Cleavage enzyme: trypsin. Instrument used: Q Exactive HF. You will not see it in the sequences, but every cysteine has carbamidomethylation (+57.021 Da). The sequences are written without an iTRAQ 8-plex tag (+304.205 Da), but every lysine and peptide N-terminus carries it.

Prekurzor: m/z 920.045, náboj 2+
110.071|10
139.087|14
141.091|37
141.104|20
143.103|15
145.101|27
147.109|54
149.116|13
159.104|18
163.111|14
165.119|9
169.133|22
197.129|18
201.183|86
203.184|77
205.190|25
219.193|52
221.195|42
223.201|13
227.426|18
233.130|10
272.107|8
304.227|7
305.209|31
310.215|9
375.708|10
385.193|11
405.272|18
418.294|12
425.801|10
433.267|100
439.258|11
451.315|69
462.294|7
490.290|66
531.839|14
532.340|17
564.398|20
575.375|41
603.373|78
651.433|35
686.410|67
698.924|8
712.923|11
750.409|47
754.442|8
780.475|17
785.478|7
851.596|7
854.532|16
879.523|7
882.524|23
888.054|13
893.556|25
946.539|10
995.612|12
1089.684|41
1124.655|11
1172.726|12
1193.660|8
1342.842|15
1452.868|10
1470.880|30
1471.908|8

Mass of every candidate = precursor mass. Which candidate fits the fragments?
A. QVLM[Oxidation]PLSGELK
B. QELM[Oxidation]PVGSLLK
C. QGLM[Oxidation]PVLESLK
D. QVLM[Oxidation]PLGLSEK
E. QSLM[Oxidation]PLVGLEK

C, sequence QGLM[Oxidation]PVLESLK. The counts of b and y ions that match are 4 for A, 3 for B, 11 for C, 4 for D and 2 for E.

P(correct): 99%
Identified fragments:
intact tag: 305.209
a_1: 405.272
b_1: 433.267
y_1: 451.315
a_2: 462.294
b_2: 490.290
y_2: 564.398
a_3: 575.375
b_3: 603.373
y_3: 651.433
b_4-CH4SO: 686.410
b_4: 750.409
y_4: 780.475
y_5: 893.556
b_6: 946.539
b_7-CH4SO: 995.612
y_7: 1089.684
b_8-CH4SO: 1124.655